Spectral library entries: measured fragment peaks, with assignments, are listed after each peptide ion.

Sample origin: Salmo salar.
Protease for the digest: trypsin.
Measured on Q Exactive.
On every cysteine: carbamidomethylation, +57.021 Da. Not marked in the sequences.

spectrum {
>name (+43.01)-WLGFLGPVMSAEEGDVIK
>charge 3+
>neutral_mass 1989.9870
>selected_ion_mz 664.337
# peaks
- 159.09;15 (W immonium)
- 169.13;6
- 177.11;9
- 178.05;11
- 184.07;100
- 187.09;32
- 202.10;7 (a1+)
- 210.02;19
- 230.09;21 (b1+)
- 260.20;6 (y2+)
- 277.22;17
- 303.23;2
- 318.18;3 (internal LGF)
- 321.24;3
- 337.11;2
- 341.21;2
- 343.18;10 (b2+)
- 357.19;3
- 370.11;6
- 400.20;11 (b3+)
- 413.13;2
- 426.14;2
- 531.31;9 (y5+)
- 536.32;7
- 547.26;3 (b4+)
- 601.24;2
- 647.45;2
- 660.36;9 (b5+)
- 675.38;2
- 694.88;2
- 767.42;2
- 771.39;3 (y7-H2O+)
- 775.43;2
- 789.40;7 (y7+)
- 860.43;8 (y8+)
- 869.28;2
- 947.48;14 (y9+)
- 1078.50;14 (y10+)
- 1274.62;2 (y12+)
- 1331.66;3 (b12+)
}
P(correct): 0.90

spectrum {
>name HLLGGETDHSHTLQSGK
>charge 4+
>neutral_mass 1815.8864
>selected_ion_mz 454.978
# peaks
- 154.09;17
- 159.08;11
- 171.11;28
- 175.12;33
- 178.13;12
- 187.14;6
- 199.18;12
- 204.13;11 (y2+)
- 223.16;46 (a2+)
- 251.15;60 (b2+)
- 289.13;6
- 291.17;29 (y3+)
- 312.18;27
- 321.07;11
- 336.13;5
- 346.22;24 (b3-H2O+)
- 358.87;6
- 364.23;10 (b3+)
- 401.21;14 (y4-H2O+)
- 402.20;25 (y4-NH3+)
- 411.25;16
- 419.22;12 (y4+)
- 478.28;25 (b5+)
- 482.29;32
- 488.75;7 (y9-H2O++)
- 497.76;7 (y9++)
- 507.74;20
- 532.31;6 (y5+)
- 579.25;12
- 587.76;44
- 597.31;32
- 607.32;6 (b6+)
- 623.28;33
- 633.36;6 (y6+)
- 666.79;100
- 708.35;6
- 726.36;42
- 854.45;19
- 857.46;11 (y8+)
- 1014.47;21
}
P(correct): 0.99